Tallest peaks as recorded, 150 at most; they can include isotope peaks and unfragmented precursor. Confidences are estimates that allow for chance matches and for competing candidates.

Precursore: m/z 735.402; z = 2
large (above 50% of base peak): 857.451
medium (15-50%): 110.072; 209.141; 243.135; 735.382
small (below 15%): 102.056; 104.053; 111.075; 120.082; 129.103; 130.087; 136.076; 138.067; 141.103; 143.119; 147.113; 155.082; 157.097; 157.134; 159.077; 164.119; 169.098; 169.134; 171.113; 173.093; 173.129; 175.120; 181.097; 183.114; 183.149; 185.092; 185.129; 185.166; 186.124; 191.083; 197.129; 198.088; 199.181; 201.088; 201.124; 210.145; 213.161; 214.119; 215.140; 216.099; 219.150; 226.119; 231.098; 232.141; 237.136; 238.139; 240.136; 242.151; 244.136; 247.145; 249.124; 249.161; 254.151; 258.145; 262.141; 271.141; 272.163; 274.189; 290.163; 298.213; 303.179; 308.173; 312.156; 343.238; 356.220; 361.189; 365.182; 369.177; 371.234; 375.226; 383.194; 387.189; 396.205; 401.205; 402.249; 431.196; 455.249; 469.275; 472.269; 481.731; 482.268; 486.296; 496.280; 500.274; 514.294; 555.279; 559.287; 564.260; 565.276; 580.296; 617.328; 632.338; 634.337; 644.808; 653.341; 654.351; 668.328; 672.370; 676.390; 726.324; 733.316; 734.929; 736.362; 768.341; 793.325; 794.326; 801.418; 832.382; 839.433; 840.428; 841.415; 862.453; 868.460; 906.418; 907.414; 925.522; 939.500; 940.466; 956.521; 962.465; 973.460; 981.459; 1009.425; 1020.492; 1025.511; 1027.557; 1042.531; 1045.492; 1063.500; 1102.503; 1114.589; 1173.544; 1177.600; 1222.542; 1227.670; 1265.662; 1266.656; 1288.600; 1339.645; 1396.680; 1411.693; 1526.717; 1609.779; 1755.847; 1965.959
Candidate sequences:
1) IELSAVPQTEVAGR (99%)
Elemental formula: C63H108N18O22 | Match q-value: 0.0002 | Protein match: histidine kinase (SRIMR7_11475, A0ABY3YXP7) | Species: Streptomyces rimosus | Precursor neutral mass: 1468.789 Da
Peak identities: immonium E (102.056), y1 (175.120), a2 (215.140), y2 (232.141), internal-SAV-H2O (240.136), b2 (243.135), b2 isotope (244.136), internal-LSA-H2O (254.151), internal-SAV (258.145), internal-LSA (272.163), y3 (303.179), b3 (356.220), internal-ELSA (401.205), y4 (402.249), a5 (486.296), b5-H2O (496.280), b5 (514.294), internal-PQTEV (555.279), y6 (632.338), y8-H2O (839.433), y8-NH3 (840.428), y8 (857.451), y9 (956.521), y10 (1027.557), y11 (1114.589), y12 (1227.670)

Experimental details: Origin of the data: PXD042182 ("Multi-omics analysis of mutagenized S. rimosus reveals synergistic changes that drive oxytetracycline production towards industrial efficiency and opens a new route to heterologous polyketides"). This one is from Streptomyces rimosus subsp. rimosus. Sample conditions: material: cells. Proteins were cut into peptides with trypsin. Acquisition was done on Q Exactive HF. Note that fragments of known charge are reported as if singly charged.